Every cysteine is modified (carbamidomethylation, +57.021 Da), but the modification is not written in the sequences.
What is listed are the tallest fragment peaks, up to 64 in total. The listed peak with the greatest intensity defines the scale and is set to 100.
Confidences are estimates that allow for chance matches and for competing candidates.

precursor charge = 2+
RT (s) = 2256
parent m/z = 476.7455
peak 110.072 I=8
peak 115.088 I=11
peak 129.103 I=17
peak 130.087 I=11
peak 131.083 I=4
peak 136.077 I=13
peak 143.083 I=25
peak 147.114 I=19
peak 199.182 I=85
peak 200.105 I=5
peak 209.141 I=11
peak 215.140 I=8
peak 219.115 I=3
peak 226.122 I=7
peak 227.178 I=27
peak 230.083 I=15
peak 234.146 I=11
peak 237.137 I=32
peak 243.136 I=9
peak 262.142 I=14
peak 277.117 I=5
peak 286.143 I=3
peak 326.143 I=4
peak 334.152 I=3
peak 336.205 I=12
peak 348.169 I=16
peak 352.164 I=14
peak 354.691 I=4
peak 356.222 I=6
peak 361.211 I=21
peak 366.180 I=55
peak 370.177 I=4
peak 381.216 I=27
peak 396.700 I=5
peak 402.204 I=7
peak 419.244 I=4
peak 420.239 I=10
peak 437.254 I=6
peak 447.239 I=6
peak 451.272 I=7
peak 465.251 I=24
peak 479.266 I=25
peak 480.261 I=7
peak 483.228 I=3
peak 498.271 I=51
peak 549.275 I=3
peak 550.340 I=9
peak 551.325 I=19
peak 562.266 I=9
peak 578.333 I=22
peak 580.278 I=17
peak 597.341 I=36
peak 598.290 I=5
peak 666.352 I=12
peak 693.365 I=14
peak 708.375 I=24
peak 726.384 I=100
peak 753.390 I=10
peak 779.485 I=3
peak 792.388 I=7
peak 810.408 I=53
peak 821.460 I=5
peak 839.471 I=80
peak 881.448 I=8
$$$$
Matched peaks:
a2	115.09
y1-H2O	129.10
y1-NH3	130.09
b2	143.08
y1	147.11
b3	200.11
y2	234.15
int. DGI	286.14
y3	381.22
y8-H2O(2+)	396.70
y5	551.33
y6	666.35
y7	753.39
y8	810.41
y9	881.45
Ranked matches:
#1 AAGSDGIFSK (near certain, 99%)
PTMs: none | Chemical formula: C41H65N11O15 | Observed mass: 951.476 Da | Order not shown by the fragments: G6-I7
Apparently also in the isolation window: ILEVHVDK (2+, m/z 476.78): b2 227.18, y2 262.14, b3 356.22, y3 361.21, y4 498.27, y5 597.34, y6 726.38, y7 839.47

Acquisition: Proteins were proteolysed with trypsin. Fragmentation was carried out by HCD, with Orbitrap Fusion Lumos as the instrument.